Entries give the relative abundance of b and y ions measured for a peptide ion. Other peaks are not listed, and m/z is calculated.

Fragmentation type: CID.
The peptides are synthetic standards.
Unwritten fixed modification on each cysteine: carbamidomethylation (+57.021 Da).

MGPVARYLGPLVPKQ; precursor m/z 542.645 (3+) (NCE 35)
286.122 3 <b3>, 341.218 38 <y6²⁺>, 369.729 12 <y7²⁺>, 372.224 29 <y3>,
385.190 3 <b4>, 444.742 21 <b8²⁺>, 456.228 3 <b5>, 471.293 12 <y4>,
473.252 15 <b9²⁺>, 521.779 3 <b10²⁺>, 578.321 18 <b11²⁺>, 584.377 6 <y5>,
585.853 9 <y10²⁺>, 621.372 26 <y11²⁺>, 627.855 35 <b12²⁺>, 670.906 15 <y12²⁺>,
681.429 15 <y6>, 719.432 50 <y13²⁺>, 738.451 26 <y7>, 740.429 9 <b14²⁺>,
747.943 100 <y14²⁺>, 888.476 12 <b8>, 945.497 15 <b9>

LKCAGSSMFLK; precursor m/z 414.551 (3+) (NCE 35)
130.602 13 <y2²⁺>, 147.113 20 <y1>, 242.186 13 <b2>, 260.197 13 <y2>,
265.641 13 <b5²⁺>, 269.657 7 <y4²⁺>, 309.157 13 <b6²⁺>, 313.173 40 <y5²⁺>,
352.673 7 <b7²⁺>, 356.689 20 <y6²⁺>, 385.199 13 <y7²⁺>, 402.217 13 <b3>,
407.265 73 <y3>, 473.254 13 <b4>, 491.728 40 <b9²⁺>, 500.733 40 <y9²⁺>,
530.276 27 <b5>, 538.306 100 <y4>, 548.270 13 <b10²⁺>, 564.781 60 <y10²⁺>,
617.308 20 <b6>, 625.338 53 <y5>, 704.340 7 <b7>, 712.370 20 <y6>,
769.391 7 <y7>

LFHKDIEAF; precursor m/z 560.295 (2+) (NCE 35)
166.086 12 <y1>, 237.123 11 <y2>, 261.160 7 <b2>, 321.174 1 <b5²⁺>,
366.166 3 <y3>, 377.716 9 <b6²⁺>, 398.219 10 <b3>, 430.219 60 <y7²⁺>,
442.237 12 <b7²⁺>, 477.756 100 <b8²⁺>, 479.250 6 <y4>, 503.753 20 <y8²⁺>,
526.314 4 <b4>, 594.277 2 <y5>, 641.341 3 <b5>, 722.372 12 <y6>,
754.425 9 <b6>, 859.431 23 <y7>, 883.467 17 <b7>, 954.504 27 <b8>

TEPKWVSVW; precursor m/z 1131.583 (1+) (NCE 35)
642.325 20 <b5>, 676.345 5 <y5>, 741.393 41 <b6>, 828.425 14 <b7>,
901.493 95 <y7>, 927.493 100 <b8>

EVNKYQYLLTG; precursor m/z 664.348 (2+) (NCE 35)
229.118 2 <b2>, 290.171 16 <y3>, 343.161 3 <b3>, 381.693 2 <b6²⁺>,
403.255 13 <y4>, 463.224 4 <b7²⁺>, 471.256 18 <b4>, 493.271 3 <y8²⁺>,
519.766 36 <b8²⁺>, 550.293 15 <y9²⁺>, 566.318 26 <y5>, 576.308 81 <b9²⁺>,
599.827 10 <y10²⁺>, 626.832 100 <b10²⁺>, 634.320 23 <b5>, 694.377 7 <y6>,
762.378 22 <b6>, 857.440 8 <y7>, 925.441 20 <b7>, 985.535 2 <y8>,
1038.526 33 <b8>, 1099.578 12 <y9>, 1151.609 42 <b9>